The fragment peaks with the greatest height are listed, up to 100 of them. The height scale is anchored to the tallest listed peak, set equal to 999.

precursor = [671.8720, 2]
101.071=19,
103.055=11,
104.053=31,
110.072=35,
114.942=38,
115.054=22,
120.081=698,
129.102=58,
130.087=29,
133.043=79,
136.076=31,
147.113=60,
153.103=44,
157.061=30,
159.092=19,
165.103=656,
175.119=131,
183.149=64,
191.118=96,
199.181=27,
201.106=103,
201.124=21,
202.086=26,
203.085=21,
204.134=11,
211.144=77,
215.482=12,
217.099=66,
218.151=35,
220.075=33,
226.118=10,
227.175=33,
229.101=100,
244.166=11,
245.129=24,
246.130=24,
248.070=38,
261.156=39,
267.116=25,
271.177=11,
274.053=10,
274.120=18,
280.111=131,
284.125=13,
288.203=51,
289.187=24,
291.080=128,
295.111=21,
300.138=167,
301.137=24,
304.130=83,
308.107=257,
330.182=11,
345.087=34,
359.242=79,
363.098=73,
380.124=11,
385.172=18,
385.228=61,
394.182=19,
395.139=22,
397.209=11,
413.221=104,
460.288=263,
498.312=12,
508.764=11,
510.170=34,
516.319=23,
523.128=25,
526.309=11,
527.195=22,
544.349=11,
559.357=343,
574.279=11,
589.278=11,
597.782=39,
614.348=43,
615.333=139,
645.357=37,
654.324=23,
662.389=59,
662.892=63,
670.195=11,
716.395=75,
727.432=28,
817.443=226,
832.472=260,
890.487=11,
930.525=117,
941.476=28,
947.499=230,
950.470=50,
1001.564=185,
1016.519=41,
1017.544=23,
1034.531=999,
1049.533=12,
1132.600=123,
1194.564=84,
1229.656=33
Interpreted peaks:
147.113,y1 +K
218.151,y2 +A
289.187,y3 +A
516.319,y5 +NL
645.357,y6 +E
716.395,y7 +A
817.443,y8 +T
930.525,y9 +I
1001.564,y10 +A
1132.600,y11 +M
1229.656,y12 +P
615.333,y12++
211.144,b2 +IP
413.221,b4 +MA
526.309,b5 +I
941.476,b9
129.102,y1-H2O
130.087,y1-NH3
201.124,y2-NH3
271.177,y3-H2O
183.149,a2
385.228,a4
498.312,a5
104.053,Imm-M
Matches:
- IPMAITAENLAAK [0.99]
Theoretical neutral mass: 1341.7326 Da | Bond coverage: 12 of 12 | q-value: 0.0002 | Precursor neutral mass: 1341.729 Da | Order taken from the database: none
Probably mixed in: FC[+57.0215]SDC[+57.0215]IVTALR, 2+, precursor 671.32. Ions: y1 175.119, y2 288.203, b2 308.107, y3 359.242, b3 395.139, y4 460.288, y5 559.357, b5 670.195, y7 832.472, y8 947.499, y9 1034.531, y10 1194.564

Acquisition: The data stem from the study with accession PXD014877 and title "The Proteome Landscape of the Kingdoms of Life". The peptides result from digestion with trypsin. Instrument: Q Exactive (fragmentation by HCD).